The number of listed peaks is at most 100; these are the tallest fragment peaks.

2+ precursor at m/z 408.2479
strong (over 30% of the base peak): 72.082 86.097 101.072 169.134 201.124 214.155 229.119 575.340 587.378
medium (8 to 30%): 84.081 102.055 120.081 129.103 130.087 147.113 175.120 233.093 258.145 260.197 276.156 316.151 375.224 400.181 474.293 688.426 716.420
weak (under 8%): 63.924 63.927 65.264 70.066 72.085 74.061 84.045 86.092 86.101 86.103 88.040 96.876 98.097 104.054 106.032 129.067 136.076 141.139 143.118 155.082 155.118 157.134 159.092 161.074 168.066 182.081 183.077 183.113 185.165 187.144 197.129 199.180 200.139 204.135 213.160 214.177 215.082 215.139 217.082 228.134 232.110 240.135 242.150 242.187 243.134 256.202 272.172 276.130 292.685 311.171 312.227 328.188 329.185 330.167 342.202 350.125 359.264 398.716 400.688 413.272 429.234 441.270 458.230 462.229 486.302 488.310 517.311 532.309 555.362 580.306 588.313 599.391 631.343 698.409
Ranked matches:
1. VEIVVEK 0.99
Monoisotopic mass: 814.4800 Da
Error: +1.5 ppm
Measured neutral mass: 814.481 Da
Assigned peaks: immonium V 72.082, immonium E-H2O 84.045, immonium K-NH3 84.081, immonium L/I 86.097, immonium E 102.055, y1-H2O 129.103, y1-NH3 130.087, y1 147.113, internal IV-CO 185.165, a2 201.124, internal IV 213.160, internal EI-CO 215.139, b2 229.119, internal EI 243.134, y2-H2O 258.145, y2 276.156, internal IVV 312.227, internal VVE 328.188, b3 342.202, y3 375.224, b4 441.270, y4 474.293, y5 587.378, y6-H2O 698.409, y6 716.420

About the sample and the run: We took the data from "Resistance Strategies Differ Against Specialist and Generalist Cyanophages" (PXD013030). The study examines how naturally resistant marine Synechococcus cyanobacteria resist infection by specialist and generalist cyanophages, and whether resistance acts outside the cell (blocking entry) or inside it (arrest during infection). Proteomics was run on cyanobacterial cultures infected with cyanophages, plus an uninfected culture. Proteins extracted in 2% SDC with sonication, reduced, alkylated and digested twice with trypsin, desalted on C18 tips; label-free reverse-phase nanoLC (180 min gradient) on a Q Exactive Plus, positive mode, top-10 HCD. Protein digestion was performed with trypsin. Fragmentation mode: HCD.